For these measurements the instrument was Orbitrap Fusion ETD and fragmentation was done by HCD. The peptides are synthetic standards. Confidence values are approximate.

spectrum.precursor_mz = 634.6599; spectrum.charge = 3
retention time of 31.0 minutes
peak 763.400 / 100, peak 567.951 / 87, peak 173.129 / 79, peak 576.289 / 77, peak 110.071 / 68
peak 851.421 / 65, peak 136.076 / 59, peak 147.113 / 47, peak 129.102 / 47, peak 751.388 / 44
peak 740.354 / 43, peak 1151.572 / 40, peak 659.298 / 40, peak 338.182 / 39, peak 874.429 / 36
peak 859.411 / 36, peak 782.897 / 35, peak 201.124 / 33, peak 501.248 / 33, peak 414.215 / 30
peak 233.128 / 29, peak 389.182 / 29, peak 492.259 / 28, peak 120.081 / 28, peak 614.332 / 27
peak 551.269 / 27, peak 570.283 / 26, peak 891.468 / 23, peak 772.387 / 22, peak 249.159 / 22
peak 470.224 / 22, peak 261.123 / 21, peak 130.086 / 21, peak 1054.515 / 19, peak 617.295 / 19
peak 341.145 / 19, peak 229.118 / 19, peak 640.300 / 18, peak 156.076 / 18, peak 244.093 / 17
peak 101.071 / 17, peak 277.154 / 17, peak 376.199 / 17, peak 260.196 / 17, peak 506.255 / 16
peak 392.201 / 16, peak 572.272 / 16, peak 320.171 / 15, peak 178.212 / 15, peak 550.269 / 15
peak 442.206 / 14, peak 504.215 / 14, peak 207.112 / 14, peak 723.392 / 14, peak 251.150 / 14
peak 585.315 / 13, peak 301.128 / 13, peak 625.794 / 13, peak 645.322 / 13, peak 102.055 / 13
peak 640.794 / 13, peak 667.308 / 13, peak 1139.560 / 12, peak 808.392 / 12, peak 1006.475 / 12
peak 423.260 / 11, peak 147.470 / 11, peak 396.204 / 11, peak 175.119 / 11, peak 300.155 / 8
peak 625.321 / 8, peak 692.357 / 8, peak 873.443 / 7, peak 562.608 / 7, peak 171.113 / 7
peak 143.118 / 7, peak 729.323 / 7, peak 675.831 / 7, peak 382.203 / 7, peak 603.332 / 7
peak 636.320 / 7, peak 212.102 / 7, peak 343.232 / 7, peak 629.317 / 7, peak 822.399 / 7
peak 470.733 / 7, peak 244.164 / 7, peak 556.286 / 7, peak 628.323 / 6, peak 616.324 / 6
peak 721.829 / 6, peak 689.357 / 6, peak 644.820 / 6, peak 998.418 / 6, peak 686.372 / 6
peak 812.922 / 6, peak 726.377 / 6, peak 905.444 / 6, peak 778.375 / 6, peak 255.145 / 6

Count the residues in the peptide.
15 residues.

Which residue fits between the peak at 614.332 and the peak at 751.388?
Spacing 137.056 -> histidine (H), residue mass 137.059.

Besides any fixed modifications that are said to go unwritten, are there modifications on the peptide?
None to report.

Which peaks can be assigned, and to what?
147.113 [y1 +K], 260.196 [y2 +L], 423.260 [y3 +Y], 763.400 [y6 +PNE], 382.203 [y6²⁺], 891.468 [y7 +Q], 1054.515 [y8 +Y], 1151.572 [y9 +P], 576.289 [y9²⁺], 644.820 [y10²⁺ +H], 782.897 [y12²⁺ +YI], 851.421 [y13²⁺ +H], 567.951 [y13³⁺], 201.124 [b2 +SL], 338.182 [b3 +H], 501.248 [b4 +Y], 614.332 [b5 +I], 751.388 [b6 +H], 376.199 [b6²⁺], 506.255 [b8²⁺ +PY], 1139.560 [b9 +Q], 570.283 [b9²⁺], 675.831 [b11²⁺ +PN], 740.354 [b12²⁺ +E], 129.102 [y1-H2O], 130.086 [y1-NH3], 873.443 [y7-H2O], 874.429 [y7-NH3], 692.357 [y11-H2O²⁺], 320.171 [b3-H2O], 173.129 [a2], 723.392 [a6], 212.102 [PN internal], 233.128 [PY-CO internal], 244.093 [NE internal], 249.159 [YI-CO internal], 251.150 [LH internal], 261.123 [PY internal], 277.154 [YI internal], 301.128 [HY internal], 341.145 [PNE internal], 389.182 [PYQ internal], 414.215 [LHY internal], 504.215 [PNEY internal], 551.269 [HYIH internal], 617.295 [PNEYL internal], 729.323 [PYQPNE internal], 101.071 [immonium Q], 102.055 [immonium E], 110.071 [immonium H], 136.076 [immonium Y]

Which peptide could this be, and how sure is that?
SLHYIHPYQPNEYLK
Estimated probability: 0.99